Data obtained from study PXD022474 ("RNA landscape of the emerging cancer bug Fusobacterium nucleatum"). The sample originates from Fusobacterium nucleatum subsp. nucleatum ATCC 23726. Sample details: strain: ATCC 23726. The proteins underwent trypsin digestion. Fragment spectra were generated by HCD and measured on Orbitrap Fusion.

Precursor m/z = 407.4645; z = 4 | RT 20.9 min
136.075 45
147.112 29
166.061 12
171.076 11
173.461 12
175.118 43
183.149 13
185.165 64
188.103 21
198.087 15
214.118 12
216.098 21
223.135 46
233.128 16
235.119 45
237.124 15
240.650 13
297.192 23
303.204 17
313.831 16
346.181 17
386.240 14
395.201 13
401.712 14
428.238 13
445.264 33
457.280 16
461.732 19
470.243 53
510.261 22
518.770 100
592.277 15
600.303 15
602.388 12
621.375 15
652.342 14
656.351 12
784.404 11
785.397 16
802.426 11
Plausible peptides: {"LVNTYPHELDGGRR": "fairly confident"}
Molecular formula: C70H111N23O22; Precursor mass error: +0.9 ppm; Intensity explained: 74%; Cleavages seen: 6 of 13; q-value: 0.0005; Species: Fusobacterium nucleatum; Precursor neutral mass: 1625.829 Da; Stretches of unproven order: L1-T4, E8-D10, G11-R13
Peak identities:
Y immonium	136.08
y1	175.12
a2	185.17
int(NT-CO)	188.10
int(NT-H2O)	198.09
int(VN)	214.12
int(NT)	216.10
y4 2+	223.14
int(PH)	235.12
y8 3+	313.83
y9 3+	346.18
y7 2+	401.71
y4-NH3	428.24
y4	445.26
y8-NH3 2+	461.73
y8 2+	470.24
y9-NH3 2+	510.26
y9 2+	518.77
int(PHELD)	592.28
y10 2+	600.30
y6-NH3	656.35
y7-H2O	784.40
y7-NH3	785.40
y7	802.43